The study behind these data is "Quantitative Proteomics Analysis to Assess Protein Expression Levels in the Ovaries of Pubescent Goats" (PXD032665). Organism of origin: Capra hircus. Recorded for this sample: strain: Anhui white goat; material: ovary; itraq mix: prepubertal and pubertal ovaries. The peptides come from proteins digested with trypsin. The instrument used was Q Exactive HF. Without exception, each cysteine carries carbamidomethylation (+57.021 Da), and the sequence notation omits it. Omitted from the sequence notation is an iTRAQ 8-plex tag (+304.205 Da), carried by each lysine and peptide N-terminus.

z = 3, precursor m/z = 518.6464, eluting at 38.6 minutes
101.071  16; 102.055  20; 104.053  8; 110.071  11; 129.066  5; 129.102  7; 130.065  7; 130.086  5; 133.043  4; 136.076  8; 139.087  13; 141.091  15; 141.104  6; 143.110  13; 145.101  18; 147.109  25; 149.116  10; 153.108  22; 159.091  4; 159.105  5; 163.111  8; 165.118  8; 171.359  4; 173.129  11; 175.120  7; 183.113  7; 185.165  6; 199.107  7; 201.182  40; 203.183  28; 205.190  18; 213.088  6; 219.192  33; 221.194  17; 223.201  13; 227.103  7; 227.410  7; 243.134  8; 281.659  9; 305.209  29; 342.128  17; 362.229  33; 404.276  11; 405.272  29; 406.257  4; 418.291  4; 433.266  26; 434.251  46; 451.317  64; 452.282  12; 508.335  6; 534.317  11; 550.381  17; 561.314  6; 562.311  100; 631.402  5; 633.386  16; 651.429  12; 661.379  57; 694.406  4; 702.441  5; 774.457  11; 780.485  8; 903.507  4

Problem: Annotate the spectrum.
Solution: 451.317: y(1) | 550.381: y(2) | 651.429: y(3) | 780.485: y(4) | 434.251: b(1) | 562.311: b(2) | 661.379: b(3) | 774.457: b(4) | 903.507: b(5) | 406.257: a(1) | 534.317: a(2) | 633.386: a(3) | 101.071: imm. Q | 102.055: imm. E | 305.209: tag ion

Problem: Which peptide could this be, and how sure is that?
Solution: EQVLETVK - secure